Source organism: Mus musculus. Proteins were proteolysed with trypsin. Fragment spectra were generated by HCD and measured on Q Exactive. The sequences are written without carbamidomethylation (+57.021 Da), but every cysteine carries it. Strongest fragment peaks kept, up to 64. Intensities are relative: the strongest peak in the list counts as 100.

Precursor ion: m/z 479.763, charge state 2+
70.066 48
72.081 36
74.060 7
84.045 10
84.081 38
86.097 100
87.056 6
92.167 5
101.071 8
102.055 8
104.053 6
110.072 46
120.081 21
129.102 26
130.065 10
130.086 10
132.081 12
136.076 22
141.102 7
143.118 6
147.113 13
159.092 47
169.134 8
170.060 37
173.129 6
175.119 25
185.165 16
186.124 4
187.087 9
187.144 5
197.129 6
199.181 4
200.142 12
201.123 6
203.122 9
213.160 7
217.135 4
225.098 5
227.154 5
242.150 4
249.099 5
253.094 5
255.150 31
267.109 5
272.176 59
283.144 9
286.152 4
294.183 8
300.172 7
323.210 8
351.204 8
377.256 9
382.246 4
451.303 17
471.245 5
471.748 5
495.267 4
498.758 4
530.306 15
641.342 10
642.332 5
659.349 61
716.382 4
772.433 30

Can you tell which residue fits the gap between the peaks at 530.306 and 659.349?
It works out to 129.043, which fits glutamate (E) (residue mass 129.043).

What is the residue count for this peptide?
7 residues long.

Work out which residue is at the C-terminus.
Arginine (R).

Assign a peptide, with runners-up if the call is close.
WIENLQR, 0.99

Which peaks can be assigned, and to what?
mz,ion
84.05,immonium E-H2O
86.10,immonium L/I
87.06,immonium N
101.07,immonium Q
102.06,immonium E
159.09,immonium W
175.12,y1+
272.18,a2+
286.15,y2-NH3+
300.17,b2+
471.25,precursor-NH3++
471.75,precursor-NH3++ iso1
530.31,y4+
641.34,y5-H2O+
659.35,y5+
772.43,y6+

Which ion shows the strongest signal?
The ion at m/z 86.097 is immonium L/I, corresponding to the immonium ion of leucine or isoleucine.

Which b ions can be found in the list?
b2.